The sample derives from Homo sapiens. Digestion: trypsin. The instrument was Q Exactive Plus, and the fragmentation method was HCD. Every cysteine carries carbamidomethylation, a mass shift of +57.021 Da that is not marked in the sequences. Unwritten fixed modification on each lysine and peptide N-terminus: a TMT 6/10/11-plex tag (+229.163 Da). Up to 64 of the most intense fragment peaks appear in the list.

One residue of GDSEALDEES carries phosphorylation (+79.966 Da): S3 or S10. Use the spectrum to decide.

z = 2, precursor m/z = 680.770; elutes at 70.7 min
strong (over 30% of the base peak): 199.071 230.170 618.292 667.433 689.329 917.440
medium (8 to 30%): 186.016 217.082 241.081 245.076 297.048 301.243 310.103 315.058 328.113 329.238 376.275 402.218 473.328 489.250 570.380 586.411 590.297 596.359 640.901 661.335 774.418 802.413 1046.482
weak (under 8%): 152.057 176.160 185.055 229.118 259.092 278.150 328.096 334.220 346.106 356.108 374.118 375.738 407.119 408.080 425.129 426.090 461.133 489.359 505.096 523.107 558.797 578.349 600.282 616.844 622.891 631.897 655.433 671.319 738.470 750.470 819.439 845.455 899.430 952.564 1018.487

The evidence from b4 at 618.292, b5 at 689.329 and b7 at 917.440 fits S10 and not S3. S10 is the site: GDSEALDEES[Phospho].

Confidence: 99%
Ion assignments:
b5: 689.33
b7: 917.44
b4: 618.29
cleaved tag: 230.17
b6: 802.41
a5: 661.34
y2-H2O: 297.05
b2: 402.22
internal DE: 245.08
a4: 590.30
y2-H3PO4: 217.08
a6: 774.42
b8: 1046.48
y2: 315.06
y1: 186.02
b3: 489.25
internal EE-H2O: 241.08
internal LD: 229.12
a8: 1018.49
b5-H2O: 671.32
internal EE: 259.09
b7-H2O: 899.43
y3-H2O: 426.09
b4-H2O: 600.28
internal DEE: 374.12
internal DEE-H2O: 356.11